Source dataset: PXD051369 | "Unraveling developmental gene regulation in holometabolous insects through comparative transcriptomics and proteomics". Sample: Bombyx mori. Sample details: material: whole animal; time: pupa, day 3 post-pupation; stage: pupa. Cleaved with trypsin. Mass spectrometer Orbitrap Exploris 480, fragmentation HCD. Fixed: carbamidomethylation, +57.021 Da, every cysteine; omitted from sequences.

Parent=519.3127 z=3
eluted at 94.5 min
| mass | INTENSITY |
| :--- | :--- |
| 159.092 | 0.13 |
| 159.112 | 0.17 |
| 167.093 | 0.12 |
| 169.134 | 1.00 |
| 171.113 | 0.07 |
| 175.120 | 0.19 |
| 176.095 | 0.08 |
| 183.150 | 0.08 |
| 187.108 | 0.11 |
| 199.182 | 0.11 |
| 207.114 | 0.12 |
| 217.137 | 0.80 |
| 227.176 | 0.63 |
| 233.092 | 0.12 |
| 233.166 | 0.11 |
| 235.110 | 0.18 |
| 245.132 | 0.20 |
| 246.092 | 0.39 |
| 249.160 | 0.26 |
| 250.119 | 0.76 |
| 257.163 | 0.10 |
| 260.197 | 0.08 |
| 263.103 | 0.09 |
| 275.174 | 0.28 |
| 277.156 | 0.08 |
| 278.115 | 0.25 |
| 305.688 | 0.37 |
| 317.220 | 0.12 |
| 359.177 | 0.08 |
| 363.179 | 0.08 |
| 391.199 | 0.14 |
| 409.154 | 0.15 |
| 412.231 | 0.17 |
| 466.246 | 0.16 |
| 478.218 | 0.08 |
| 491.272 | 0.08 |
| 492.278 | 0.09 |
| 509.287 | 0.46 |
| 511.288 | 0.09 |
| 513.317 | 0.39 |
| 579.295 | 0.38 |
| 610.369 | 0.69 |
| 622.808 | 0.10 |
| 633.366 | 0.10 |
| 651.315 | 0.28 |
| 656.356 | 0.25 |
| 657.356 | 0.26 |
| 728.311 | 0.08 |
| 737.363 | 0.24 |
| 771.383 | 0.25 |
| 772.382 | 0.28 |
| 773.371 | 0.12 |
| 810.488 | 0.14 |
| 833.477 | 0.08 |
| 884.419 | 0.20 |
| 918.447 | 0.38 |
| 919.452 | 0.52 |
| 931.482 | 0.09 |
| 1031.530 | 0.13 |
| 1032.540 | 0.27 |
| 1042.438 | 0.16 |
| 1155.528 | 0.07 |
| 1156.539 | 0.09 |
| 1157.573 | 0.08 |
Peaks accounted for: y5 (610.369) | y4 (513.317) | y5 2+ (305.688) | y1 (175.120) | y7 (810.488) | b5 (633.366) | y4 2+ (257.163) | b7 (833.477)
Leading candidate: LKYDIISLPPQIR 90%
PTMs: none
Calculated monoisotopic mass: 1554.9134 Da
Error: +1.9 ppm
Matched intensity: 14%
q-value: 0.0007
Taxon: Bombyx mori
Precursor neutral mass: 1554.916 Da
Order taken from the database: L1-I5, P10-I12
Likely co-fragmented peptide: IMNYLFDFPHGAK (3+), giving b2 (245.132) | y3 (275.174) | b3 (359.177) | y4 (412.231) | y5 (509.287) | y6 (656.356) | y7 (771.383) | y8 (918.447) | y9 (1031.530)